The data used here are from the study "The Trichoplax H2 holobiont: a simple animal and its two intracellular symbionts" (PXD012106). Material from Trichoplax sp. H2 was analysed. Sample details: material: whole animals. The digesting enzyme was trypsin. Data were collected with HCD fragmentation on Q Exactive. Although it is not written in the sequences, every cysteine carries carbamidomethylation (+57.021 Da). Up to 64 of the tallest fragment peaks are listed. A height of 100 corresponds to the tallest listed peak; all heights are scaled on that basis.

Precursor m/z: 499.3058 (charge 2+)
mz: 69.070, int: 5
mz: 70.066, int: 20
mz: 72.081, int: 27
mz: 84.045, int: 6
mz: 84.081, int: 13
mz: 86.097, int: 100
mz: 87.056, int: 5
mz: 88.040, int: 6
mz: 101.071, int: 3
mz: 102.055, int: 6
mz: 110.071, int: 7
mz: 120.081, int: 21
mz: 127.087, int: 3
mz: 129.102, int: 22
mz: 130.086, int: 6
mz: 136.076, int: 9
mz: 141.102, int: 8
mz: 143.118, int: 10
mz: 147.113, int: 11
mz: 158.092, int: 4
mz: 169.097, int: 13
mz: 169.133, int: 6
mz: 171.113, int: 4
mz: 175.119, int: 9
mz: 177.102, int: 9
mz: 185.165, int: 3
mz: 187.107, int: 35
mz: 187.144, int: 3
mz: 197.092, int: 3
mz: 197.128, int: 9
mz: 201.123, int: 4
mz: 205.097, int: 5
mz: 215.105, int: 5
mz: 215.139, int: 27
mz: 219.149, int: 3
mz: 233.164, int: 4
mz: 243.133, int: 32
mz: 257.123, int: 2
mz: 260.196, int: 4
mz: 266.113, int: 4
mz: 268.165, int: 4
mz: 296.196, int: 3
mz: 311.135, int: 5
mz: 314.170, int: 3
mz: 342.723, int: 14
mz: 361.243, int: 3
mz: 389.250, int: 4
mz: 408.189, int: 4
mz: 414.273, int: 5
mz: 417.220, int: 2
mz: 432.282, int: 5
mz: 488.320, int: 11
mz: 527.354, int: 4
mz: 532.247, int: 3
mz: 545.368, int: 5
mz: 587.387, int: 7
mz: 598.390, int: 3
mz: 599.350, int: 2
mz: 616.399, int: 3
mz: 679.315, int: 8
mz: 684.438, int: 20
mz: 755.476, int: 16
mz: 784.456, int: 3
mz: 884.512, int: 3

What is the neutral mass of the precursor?
Applying (m/z − 1.00728) × 2 yields 996.597 Da.

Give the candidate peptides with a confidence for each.
IEAPVVITR
Assignment confidence: 99%
Other candidates: none close

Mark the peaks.
- 70.07: Imm-P
- 72.08: Imm-V
- 84.05: Imm-E-H2O
- 86.10: Imm-L/I
- 102.06: Imm-E
- 141.10: internal-AP-CO
- 158.09: y1-NH3
- 169.10: internal-AP
- 169.13: internal-PV-CO
- 175.12: y1
- 197.13: internal-PV
- 215.14: a2
- 243.13: b2
- 268.17: internal-APV
- 296.20: internal-PVV
- 314.17: b3
- 342.72: y6(2+)
- 389.25: y3
- 488.32: y4
- 587.39: y5
- 684.44: y6
- 755.48: y7
- 884.51: y8